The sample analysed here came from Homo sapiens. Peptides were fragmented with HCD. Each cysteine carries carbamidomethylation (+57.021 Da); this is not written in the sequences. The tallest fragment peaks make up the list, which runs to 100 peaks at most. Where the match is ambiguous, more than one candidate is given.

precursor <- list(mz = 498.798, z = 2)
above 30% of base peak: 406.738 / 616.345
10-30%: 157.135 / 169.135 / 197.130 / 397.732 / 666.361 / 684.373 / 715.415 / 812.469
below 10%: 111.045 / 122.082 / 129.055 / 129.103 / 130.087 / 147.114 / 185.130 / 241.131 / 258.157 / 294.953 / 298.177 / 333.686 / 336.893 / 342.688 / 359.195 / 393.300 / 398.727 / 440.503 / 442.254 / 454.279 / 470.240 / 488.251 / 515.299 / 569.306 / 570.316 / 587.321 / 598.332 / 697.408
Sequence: LAPVTRPDK
Confidence: 0.99
Modifications: none
Cleavages seen: 7 of 8
Protein match: Oxaloacetate tautomerase FAHD2A, mitochondrial (FAHD2A, Q96GK7)
Position in protein: 99-107
Precursor neutral mass: 995.581 Da
Fragment matches: y(1)-H2O (129.10), y(1)-NH3 (130.09), y(1) (147.11), a(2) (157.14), int(PV-CO) (169.14), b(2) (185.13), int(PV) (197.13), int(TR) (258.16), int(PVT) (298.18), y(3) (359.20), y(7)-H2O^2+ (397.73), y(7)^2+ (406.74), y(8)^2+ (442.25), int(PVTR) (454.28), int(TRPD) (470.24), y(4) (515.30), y(5)-H2O (598.33), y(5) (616.35), int(PVTRPD) (666.36), y(6)-H2O (697.41), y(6) (715.42), y(7) (812.47)